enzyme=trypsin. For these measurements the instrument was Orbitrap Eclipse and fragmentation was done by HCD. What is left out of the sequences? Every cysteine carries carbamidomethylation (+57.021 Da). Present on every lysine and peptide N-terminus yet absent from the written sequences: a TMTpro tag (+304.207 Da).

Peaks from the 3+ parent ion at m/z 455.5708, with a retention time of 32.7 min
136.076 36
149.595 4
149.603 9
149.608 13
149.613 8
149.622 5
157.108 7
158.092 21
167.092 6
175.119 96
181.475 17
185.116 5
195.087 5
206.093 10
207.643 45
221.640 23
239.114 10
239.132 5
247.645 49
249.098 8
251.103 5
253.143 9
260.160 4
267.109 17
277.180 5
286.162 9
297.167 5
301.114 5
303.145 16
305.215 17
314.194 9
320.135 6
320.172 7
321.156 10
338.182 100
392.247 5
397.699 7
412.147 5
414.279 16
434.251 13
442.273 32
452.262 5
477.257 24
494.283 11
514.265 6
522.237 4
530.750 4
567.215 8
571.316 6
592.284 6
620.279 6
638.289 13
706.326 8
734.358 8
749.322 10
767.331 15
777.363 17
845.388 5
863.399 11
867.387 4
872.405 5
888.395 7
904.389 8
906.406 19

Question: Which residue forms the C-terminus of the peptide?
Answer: R = arginine.

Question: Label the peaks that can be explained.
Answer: 175.119 [y1], 247.645 [y3 2+], 136.076 [imm. Y], 442.273 [b1], 477.257 [y3-NH3], 221.640 [b1 2+], 158.092 [y1-NH3], 906.406 [y7-NH3], 305.215 [tag ion], 777.363 [y6-NH3], 414.279 [a1], 494.283 [y3], 286.162 [b2 2+], 314.194 [y2-NH3], 706.326 [y5-NH3], 157.108 [y1-H2O], 320.172 [int(YR)], 397.699 [y6 2+], 592.284 [y4-NH3], 571.316 [b2], 301.114 [int(AND)], 239.132 [y3-NH3 2+]

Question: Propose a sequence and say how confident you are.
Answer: HEANDYRR (90%)

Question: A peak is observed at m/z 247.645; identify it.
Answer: Peak at m/z 247.645, assigned y3 2+: the last 3 residues (YRR), charge 2+.

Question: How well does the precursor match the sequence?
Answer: Expected m/z 455.5712; deviation -0.9 ppm.